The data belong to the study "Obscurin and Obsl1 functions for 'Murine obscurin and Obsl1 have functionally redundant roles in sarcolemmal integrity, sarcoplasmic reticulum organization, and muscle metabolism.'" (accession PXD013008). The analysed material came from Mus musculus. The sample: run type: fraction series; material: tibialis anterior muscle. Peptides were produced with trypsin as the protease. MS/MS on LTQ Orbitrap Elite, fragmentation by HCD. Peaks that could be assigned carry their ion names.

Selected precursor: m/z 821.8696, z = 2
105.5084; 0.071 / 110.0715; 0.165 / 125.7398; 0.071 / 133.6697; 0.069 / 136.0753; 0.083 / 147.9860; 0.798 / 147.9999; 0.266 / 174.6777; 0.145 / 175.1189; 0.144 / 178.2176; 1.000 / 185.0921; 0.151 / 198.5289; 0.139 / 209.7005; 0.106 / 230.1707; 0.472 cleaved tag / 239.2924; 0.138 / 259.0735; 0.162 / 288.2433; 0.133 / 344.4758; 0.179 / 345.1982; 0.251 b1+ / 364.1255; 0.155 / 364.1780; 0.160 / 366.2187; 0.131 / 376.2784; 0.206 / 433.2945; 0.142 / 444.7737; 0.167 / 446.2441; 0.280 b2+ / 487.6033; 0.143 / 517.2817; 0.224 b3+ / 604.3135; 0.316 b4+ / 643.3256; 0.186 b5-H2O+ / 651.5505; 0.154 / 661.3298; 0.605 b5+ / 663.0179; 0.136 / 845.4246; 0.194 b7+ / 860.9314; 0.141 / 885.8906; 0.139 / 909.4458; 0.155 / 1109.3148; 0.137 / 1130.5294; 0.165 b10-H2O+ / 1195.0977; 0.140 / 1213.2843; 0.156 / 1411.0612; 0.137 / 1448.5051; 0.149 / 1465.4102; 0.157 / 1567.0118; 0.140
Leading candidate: (tmt)-DTASGPSTDSM(ox)ELS, highly likely, 90%
Mods: a TMT 6/10/11-plex tag on the N-terminus and oxidation on M11; Theoretical neutral mass: 1641.7243 Da; Share of listed intensity explained: 29%; Cleavages seen: 6 of 13; Protein: Cullin-associated NEDD8-dissociated protein 2 (Cand2, Q6ZQ73); Organism: Mus musculus; Neutral mass: 1641.725 Da; Residues the ladder does not order: P6-S7, T8-S14